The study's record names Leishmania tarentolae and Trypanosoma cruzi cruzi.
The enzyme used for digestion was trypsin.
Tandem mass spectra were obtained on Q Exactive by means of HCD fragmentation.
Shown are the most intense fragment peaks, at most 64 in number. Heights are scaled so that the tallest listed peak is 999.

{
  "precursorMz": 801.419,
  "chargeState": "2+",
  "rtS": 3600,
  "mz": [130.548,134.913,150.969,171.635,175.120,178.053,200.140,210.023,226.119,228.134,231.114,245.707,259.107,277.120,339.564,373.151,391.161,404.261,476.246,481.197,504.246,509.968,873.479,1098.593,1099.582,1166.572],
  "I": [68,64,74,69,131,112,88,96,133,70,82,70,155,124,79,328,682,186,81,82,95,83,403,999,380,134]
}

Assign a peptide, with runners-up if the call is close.
EFNLPQPEKDKTR
Probability correct: 99%

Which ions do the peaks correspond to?
175.120 (y1); 404.261 (y3); 873.479 (y7); 1098.593 (y9); 277.120 (b2); 391.161 (b3); 504.246 (b4); 259.107 (b2-H2O); 373.151 (b3-H2O); 200.140 (internal NL-CO); 226.119 (internal PQ); 228.134 (internal NL)

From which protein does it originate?
Uncharacterized protein (LtaPh_3637500, A0A640KV49, Leishmania tarentolae), residues 141 to 153.

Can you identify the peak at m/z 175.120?
The ion y1 gives the peak at m/z 175.120; it corresponds to the last residue (R), charge 1+.

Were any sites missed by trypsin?
2 left uncut: after K9 and K11.